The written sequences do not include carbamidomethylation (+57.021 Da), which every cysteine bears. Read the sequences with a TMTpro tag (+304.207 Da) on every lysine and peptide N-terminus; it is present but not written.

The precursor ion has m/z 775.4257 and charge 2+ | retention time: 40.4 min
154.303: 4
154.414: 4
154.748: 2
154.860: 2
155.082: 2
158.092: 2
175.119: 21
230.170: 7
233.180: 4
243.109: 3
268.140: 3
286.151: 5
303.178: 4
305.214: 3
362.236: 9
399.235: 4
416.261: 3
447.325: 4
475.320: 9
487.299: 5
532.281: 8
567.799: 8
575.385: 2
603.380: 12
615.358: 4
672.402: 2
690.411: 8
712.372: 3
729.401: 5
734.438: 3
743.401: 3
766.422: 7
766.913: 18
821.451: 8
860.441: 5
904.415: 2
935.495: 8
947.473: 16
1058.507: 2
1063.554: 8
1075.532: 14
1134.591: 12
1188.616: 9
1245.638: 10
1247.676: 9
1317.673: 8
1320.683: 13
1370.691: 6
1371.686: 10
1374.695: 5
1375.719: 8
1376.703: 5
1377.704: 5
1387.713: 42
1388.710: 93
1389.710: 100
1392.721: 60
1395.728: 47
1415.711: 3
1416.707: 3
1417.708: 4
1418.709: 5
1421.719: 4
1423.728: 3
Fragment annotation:
158.09 → y1-NH3
175.12 → y1
286.15 → y2-NH3
303.18 → y2
305.21 → tag ion
362.24 → b1
399.24 → y3-NH3
416.26 → y3
447.33 → a2
475.32 → b2
487.30 → y4
575.39 → a3
603.38 → b3
615.36 → y5
672.40 → b4-H2O
690.41 → b4
712.37 → y6-NH3
729.40 → y6
766.42 → prec-H2O++
766.91 → prec-NH3++
821.45 → b5
860.44 → y7
935.50 → b6
947.47 → y8
1058.51 → y9-NH3
1063.55 → b7
1075.53 → y9
1134.59 → b8
1188.62 → y10
1247.68 → b9
Potential peptides:
1. GLQSMNQALQR [99%]
Modified residues: only the fixed ones | Theoretical neutral mass: 1548.8367 Da | Error: +0.1 ppm | Backbone bonds with an ion: 10 of 10 | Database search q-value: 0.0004 | From protein: Rab-like protein 6 (Rabl6, Q5U3K5) | Position in protein: 24-34 | Order not fixed by the main ion series: none

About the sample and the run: Species of origin: Mus musculus. Sample conditions: extract: streptavidin-enriched biotinylated proteins; fraction: fraction 9. Cleavage enzyme: trypsin. Peptides were fragmented with HCD.